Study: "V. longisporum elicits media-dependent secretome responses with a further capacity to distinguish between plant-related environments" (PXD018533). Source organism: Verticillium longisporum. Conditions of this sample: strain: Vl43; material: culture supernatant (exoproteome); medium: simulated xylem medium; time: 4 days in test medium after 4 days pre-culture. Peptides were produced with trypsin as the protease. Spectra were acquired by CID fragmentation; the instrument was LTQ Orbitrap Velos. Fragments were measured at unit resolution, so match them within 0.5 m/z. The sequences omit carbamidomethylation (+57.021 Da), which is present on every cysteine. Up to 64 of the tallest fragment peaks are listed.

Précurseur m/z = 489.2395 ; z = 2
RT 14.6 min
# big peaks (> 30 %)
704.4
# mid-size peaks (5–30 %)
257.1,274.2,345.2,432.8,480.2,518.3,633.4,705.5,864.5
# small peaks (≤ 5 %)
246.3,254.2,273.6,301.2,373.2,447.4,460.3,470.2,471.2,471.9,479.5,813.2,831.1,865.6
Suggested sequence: ICADAGTAAK 99%
Molecular formula: C39H68N12O15S
Calculated mass: 976.4648 Da
Error: -0.3 ppm
Share of listed intensity explained: 87%
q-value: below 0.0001
Precursor neutral mass: 976.464 Da
Order not fixed by the main ion series: G6-K10
Identified fragments:
246.3  a2
274.2  b2
345.2  b3
432.8  y9²⁺
447.4  y5
460.3  b4
480.2  prec-H2O²⁺
518.3  y6
633.4  y7
704.4  y8
705.5  y8 13C
864.5  y9
865.6  y9 13C